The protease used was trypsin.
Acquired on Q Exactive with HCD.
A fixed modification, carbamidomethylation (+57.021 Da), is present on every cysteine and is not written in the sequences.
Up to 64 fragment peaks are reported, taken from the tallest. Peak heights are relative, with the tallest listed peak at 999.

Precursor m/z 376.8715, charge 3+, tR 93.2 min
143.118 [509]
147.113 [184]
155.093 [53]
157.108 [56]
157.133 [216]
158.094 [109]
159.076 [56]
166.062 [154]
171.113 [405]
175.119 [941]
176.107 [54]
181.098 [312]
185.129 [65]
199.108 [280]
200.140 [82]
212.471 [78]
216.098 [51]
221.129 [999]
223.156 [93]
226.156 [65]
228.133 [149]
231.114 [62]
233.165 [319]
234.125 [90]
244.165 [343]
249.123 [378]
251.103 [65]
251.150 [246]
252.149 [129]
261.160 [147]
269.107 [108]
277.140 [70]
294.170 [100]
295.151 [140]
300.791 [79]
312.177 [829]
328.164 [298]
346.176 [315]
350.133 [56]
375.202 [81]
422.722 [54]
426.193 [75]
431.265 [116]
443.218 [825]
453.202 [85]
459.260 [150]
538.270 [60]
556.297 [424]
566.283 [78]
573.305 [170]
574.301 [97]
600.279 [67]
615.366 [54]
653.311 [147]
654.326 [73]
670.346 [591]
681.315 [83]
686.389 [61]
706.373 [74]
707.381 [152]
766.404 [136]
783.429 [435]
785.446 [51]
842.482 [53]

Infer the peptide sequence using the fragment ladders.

Taking the precursor at m/z 376.8715 with its charge of 3+, we get a neutral mass of 1127.593 Da.

The y ions, taken from the C-terminus, build up from water plus a proton (19.018):
y1 175.119: +156.101 = R
y2 312.177: +137.058 = H
y3 443.218: +131.041 = M
y4 556.297: +113.079 = L/I
y5 670.346: +114.049 = N
y6 783.429: +113.083 = L/I
Mass difference, last y ion to MH+: 345.17 = an open gap

Starting from a proton (1.007), the b series reads from the N-terminus:
b2 199.108: +198.101 = possibly P + T (order not shown)
b3 346.176: +147.068 = F
b4 459.260: +113.084 = L/I
b5 573.305: +114.045 = N
b6 686.389: +113.084 = L/I
How far from the last b ion to MH+ minus water? 424.20 = an open gap

That gives [198.101]FLNLMHR; these steps do not settle the rest. Each L may be isoleucine.

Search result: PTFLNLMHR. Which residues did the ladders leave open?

PT weighs 198.100, for the gap of 198.101.
Peptide mass: 1127.591 Da (calculated).

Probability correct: 99%
Labelled peaks:
y1-H2O+ 157.11
y1-NH3+ 158.09
a2+ 171.11
y1+ 175.12
b2-H2O+ 181.10
b2+ 199.11
int(LN-CO) 200.14
int(TF-CO) 221.13
int(LN) 228.13
int(TF-H2O) 231.11
int(FL-CO) 233.17
int(TF) 249.12
int(FL) 261.16
int(MH) 269.11
y2-NH3+ 295.15
y2+ 312.18
b3-H2O+ 328.16
b3+ 346.18
int(FLN) 375.20
y3-NH3+ 426.19
a4+ 431.27
y3+ 443.22
b4+ 459.26
y4+ 556.30
b5+ 573.31
y5+ 670.35
b6+ 686.39
y6-NH3+ 766.40
y6+ 783.43